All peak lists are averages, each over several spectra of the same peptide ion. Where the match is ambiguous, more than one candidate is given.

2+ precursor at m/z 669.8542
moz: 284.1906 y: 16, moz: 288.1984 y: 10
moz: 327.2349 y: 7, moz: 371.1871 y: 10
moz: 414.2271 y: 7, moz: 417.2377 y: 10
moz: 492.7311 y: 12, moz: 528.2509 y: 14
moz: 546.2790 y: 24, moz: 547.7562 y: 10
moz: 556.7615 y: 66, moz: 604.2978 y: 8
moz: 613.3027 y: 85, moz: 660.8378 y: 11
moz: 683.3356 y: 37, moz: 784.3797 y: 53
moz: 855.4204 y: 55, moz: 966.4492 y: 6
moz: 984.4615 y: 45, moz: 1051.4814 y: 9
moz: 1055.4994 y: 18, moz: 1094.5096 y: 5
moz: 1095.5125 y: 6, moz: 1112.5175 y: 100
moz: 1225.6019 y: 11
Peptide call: ILGAEATHEELR (confidence 99%)
Elemental formula: C57H95N17O20 | Monoisotopic mass: 1337.6939 Da | Bond coverage: 10 of 11
Annotated peaks:
ion	m/z
b3	284.1906
y2	288.1984
int(LGAE)	371.1871
y3	417.2377
y8 2+	492.7311
y9 2+	528.2509
y4	546.2790
y10-H2O 2+	547.7562
y10 2+	556.7615
y11-H2O 2+	604.2978
y11 2+	613.3027
p-H2O 2+	660.8378
y5	683.3356
y6	784.3797
y7	855.4204
y8-H2O	966.4492
y8	984.4615
b10	1051.4814
y9	1055.4994
y10-H2O	1094.5096
y10-H2O M+1	1095.5125
y10	1112.5175
y11	1225.6019

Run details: Sampled organism(s): Zea mays. Precursors were fragmented using CID.